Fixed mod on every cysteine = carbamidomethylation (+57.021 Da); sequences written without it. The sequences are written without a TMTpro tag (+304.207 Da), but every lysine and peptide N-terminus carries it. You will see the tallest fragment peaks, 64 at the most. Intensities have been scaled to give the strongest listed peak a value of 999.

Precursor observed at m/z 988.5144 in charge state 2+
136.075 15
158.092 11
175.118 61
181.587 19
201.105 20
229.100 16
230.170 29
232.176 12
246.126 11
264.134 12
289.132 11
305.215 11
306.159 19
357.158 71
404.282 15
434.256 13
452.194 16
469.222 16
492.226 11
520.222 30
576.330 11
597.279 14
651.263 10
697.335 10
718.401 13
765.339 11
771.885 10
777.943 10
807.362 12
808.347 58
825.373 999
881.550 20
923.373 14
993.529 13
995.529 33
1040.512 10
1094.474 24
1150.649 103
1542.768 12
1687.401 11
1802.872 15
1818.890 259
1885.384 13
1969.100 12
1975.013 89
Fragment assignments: 136.075 is Y immonium | 158.092 is y1-NH3 | 175.118 is y1 | 201.105 is int. PM-CO | 229.100 is int. PM | 289.132 is y2-NH3 | 305.215 is tag ion | 306.159 is y2 | 357.158 is int. PMQ | 434.256 is b1 | 452.194 is y3-NH3 | 469.222 is y3 | 520.222 is int. PMQY | 576.330 is b5 2+ | 597.279 is y4 | 651.263 is int. PMQYM | 718.401 is int. KGP(ox)D | 771.885 is y10 2+ | 808.347 is y6-NH3 | 825.373 is y6 | 923.373 is y7-NH3 | 1542.768 is y10
Sequence: EKGP(ox)DPMQYMR (99%)
Chemical formula: C73[13C]14H140N18[15N]4O25S2
Explained intensity: 66%
Source protein: Collagen alpha-1(II) chain (Col2a1, P28481)
Location: 1230-1240
Protein's organism: Mus musculus
Observed mass: 1975.014 Da
Residues the ladder does not order: K2-D5, P6-M7

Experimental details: Source species: Mus musculus. Protease used: trypsin. Mass spectrometer: Orbitrap Fusion Lumos.